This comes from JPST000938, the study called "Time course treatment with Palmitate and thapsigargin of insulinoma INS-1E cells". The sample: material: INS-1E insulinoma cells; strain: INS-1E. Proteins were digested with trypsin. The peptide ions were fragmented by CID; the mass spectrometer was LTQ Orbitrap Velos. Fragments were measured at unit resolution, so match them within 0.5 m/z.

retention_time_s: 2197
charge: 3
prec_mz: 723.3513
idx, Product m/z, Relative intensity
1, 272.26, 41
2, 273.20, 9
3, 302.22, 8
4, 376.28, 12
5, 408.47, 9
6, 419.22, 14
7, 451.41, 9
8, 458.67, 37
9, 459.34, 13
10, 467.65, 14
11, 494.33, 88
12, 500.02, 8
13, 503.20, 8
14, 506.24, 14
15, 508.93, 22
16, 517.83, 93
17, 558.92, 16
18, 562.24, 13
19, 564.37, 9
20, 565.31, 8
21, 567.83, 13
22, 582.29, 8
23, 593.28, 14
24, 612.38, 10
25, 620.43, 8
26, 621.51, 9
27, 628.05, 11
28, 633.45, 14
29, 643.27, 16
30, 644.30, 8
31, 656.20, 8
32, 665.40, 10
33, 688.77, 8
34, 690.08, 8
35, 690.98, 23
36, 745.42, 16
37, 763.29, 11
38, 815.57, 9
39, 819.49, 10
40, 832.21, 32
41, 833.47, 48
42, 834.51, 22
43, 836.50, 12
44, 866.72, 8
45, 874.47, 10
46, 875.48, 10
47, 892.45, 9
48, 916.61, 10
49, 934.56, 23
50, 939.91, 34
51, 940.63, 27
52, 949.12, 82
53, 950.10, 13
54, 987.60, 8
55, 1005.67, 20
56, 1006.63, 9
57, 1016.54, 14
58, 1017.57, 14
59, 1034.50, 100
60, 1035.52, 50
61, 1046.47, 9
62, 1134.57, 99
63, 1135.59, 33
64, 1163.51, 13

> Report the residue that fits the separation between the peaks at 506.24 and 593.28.
With a residue mass of 87.03, serine (S) matches the gap of 87.04.

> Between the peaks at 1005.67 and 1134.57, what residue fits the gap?
Difference 128.90, in line with glutamate (E) (residue mass 129.04).

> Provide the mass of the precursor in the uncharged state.
Take the m/z, subtract 1.00728, multiply what remains by 3, and you get 2167.032 Da.

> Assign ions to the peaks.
{"272.26": "y2", "376.28": "b1", "419.22": "y3", "506.24": "y4", "517.83": "y9 2+", "558.92": "b9-H2O 2+", "567.83": "b9 2+", "582.29": "y10 2+", "593.28": "y5", "633.45": "b4", "832.21": "b14 2+", "833.47": "b6", "834.51": "b6 iso1", "836.50": "y7", "934.56": "b7", "939.91": "b16-H2O 2+", "949.12": "b16 2+", "987.60": "b8-H2O", "1005.67": "b8", "1006.63": "b8 iso1", "1034.50": "y9", "1035.52": "y9 iso1", "1134.57": "b9", "1135.59": "b9 iso1", "1163.51": "y10"}

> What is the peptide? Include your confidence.
  [iTRAQ8plex]-AADASLTAEPTENSSM[Oxidation]PR - secure, 99%

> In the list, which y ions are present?
y2, y3, y4, y5, y7, y9 and y10.